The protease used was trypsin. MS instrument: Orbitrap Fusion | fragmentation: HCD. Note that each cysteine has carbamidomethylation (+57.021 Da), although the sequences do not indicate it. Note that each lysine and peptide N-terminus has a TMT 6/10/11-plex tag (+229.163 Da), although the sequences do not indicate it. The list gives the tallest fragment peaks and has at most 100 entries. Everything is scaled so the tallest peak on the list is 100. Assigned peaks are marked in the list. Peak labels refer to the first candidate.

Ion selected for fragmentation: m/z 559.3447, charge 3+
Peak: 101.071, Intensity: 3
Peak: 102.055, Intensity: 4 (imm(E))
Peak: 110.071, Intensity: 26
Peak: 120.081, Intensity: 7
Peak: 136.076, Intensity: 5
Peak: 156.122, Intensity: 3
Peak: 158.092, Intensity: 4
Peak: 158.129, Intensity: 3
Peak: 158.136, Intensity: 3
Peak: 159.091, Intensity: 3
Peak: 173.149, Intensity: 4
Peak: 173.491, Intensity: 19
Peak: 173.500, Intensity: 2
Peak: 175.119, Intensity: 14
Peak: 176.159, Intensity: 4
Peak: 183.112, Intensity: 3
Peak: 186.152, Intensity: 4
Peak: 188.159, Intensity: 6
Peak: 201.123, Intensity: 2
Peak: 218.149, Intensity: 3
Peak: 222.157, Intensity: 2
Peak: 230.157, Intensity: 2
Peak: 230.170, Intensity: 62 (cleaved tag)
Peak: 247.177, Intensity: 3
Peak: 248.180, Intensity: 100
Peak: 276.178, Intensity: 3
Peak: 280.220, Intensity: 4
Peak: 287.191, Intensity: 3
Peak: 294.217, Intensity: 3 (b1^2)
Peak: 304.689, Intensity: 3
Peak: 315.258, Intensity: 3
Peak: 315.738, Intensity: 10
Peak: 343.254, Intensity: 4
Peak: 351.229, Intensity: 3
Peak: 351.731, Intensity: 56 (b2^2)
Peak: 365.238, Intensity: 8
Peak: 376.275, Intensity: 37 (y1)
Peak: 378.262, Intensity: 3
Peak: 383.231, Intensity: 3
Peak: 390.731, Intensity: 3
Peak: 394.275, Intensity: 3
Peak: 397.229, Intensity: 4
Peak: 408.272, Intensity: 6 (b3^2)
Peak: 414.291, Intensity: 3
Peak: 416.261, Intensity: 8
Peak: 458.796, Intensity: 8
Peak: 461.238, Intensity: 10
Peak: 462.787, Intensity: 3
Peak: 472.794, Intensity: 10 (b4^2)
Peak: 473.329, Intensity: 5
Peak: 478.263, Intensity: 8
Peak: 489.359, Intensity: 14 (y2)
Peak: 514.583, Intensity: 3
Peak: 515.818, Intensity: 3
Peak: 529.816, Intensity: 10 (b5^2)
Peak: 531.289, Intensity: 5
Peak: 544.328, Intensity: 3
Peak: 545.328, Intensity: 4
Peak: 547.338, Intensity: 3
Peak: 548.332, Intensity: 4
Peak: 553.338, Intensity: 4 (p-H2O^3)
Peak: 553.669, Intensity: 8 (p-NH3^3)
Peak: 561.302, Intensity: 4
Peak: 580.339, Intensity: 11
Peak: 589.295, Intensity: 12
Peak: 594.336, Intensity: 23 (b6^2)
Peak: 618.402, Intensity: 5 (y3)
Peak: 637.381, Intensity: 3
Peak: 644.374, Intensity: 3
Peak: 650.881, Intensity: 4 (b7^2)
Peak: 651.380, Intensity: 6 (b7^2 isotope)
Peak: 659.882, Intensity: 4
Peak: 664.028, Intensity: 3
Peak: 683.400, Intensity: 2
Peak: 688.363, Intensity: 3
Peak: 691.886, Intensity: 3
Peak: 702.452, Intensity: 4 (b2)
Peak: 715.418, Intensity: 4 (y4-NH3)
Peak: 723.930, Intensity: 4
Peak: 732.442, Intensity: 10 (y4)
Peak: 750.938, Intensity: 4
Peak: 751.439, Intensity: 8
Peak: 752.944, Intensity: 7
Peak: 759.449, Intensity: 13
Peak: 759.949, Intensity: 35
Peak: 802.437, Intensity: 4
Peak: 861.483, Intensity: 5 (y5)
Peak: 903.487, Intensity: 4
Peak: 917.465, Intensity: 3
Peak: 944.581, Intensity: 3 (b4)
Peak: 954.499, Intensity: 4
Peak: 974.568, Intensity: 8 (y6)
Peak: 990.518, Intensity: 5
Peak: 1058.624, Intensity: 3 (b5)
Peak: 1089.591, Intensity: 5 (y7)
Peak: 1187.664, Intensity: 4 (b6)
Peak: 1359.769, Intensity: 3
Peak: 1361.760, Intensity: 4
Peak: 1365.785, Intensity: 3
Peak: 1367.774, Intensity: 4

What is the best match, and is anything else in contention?
1) KDLENEIK (confidence 0.99)